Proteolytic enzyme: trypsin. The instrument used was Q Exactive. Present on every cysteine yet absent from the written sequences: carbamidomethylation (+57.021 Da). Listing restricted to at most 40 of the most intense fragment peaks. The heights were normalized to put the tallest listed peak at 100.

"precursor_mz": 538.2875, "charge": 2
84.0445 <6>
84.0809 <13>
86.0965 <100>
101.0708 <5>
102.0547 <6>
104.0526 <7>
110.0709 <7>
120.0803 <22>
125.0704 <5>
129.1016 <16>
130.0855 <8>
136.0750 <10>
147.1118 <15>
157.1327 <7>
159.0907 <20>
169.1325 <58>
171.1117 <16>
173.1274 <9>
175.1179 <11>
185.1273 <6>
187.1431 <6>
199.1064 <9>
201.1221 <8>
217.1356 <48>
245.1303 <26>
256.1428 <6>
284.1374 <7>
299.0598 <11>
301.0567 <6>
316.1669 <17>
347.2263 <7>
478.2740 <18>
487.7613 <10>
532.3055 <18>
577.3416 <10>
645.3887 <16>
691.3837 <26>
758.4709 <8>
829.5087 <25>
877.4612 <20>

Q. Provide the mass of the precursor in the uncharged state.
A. Multiplying (m/z − 1.00728) by 2 gives a neutral mass of 1074.560 Da.

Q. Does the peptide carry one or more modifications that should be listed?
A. No, none.

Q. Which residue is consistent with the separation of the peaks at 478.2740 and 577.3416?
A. The match is valine (V): gap 99.0676, residue mass 99.0684.

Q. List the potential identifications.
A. TPWNVGVFR
Match confidence: very strong

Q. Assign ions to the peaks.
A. 691.3837 -> y6; 120.0803 -> imm F; 159.0907 -> imm W; 877.4612 -> y7; 478.2740 -> y4; 171.1117 -> a2; 175.1179 -> y1; 577.3416 -> y5; 487.7613 -> y8++; 199.1064 -> b2
Probably co-isolated: LMALLGQSLK (2+, m/z 537.32): 147.1118 -> y1; 245.1303 -> b2; 316.1669 -> b3; 347.2263 -> y3; 532.3055 -> y5; 645.3887 -> y6; 758.4709 -> y7; 829.5087 -> y8